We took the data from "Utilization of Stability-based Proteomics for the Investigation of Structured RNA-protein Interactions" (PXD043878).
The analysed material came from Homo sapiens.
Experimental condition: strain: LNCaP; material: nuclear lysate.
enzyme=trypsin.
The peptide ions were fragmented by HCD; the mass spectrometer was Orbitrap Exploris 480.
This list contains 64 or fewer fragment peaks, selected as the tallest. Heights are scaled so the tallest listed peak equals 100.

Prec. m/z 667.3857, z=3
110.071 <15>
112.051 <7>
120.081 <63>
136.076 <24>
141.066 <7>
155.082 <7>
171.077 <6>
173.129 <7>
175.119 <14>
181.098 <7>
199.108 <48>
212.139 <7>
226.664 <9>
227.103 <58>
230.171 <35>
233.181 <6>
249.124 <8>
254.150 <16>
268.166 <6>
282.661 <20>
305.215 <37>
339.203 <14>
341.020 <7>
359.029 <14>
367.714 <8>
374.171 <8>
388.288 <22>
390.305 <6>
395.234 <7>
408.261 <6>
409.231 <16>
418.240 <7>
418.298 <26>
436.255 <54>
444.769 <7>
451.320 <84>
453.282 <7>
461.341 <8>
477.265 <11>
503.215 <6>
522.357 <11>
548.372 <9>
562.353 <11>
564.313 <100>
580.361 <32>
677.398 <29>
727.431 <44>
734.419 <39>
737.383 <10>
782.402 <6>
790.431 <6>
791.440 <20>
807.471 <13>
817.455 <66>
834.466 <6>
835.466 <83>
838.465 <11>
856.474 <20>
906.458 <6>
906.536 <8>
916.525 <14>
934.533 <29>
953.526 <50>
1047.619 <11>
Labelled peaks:
- 451.32: y1
- 580.36: y2
- 727.43: y3
- 856.47: y4
- 953.53: y5
- 477.27: y5^2
- 436.26: b1
- 564.31: b2
- 677.40: b3
- 734.42: b4
- 835.47: b5
- 934.53: b6
- 1047.62: b7
- 562.35: y2-H2O
- 838.47: y4-H2O
- 817.46: b5-H2O
- 916.53: b6-H2O
- 408.26: a1
- 807.47: a5
- 906.54: a6
- 199.11: internal PE-CO
- 227.10: internal PE
- 374.17: internal PEF
- 503.22: internal PEFE
- 120.08: immonium F
- 305.22: tag ion
Peptide: [TMTpro]-MQLGTVLPEFEK[TMTpro] - 0.99
Calculated mass: 1999.1309 Da; Precursor mass error: +2.2 ppm; Bonds covered: 11 of 11; From protein: Solute carrier family 25 member 16 (SLC25A16, P16260); Protein positions: 268-279; Neutral mass: 1999.135 Da; Stretches of unproven order: none